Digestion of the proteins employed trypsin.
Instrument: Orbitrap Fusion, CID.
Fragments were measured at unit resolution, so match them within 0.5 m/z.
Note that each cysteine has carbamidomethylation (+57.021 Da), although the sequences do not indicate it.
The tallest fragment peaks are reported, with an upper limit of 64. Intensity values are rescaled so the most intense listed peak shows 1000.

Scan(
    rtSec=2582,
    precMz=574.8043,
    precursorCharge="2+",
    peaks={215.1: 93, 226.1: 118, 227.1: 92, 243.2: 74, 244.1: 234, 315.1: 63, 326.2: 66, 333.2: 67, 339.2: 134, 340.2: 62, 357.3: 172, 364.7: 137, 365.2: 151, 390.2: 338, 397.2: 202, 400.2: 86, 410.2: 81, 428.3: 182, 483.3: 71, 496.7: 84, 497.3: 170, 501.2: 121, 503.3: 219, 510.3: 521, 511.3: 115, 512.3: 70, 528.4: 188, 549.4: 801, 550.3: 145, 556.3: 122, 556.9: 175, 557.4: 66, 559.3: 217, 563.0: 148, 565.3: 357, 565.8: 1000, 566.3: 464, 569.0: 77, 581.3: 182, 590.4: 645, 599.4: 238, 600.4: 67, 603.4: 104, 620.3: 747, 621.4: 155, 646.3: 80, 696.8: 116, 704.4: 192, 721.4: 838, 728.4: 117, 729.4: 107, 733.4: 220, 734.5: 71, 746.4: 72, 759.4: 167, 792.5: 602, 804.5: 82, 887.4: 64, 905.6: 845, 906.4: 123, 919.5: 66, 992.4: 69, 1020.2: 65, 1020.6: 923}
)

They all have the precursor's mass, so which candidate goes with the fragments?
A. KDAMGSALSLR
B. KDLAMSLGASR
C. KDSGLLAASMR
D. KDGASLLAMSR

KDLAMSLGASR, labeled B.

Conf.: 0.99
Fragment matches: {"b2-H2O": 226.1, "y5-H2O++": 243.2, "b2": 244.1, "y3-H2O": 315.1, "y3": 333.2, "b3-H2O": 339.2, "b3": 357.3, "y4": 390.2, "b4-H2O": 410.2, "b4": 428.3, "y5": 503.3, "b5": 559.3, "p-H2O++": 565.8, "y6": 590.4, "b6": 646.3, "y7-NH3": 704.4, "y7": 721.4, "b7": 759.4, "y8": 792.5, "y9": 905.6, "y9 13C": 906.4, "y10": 1020.6}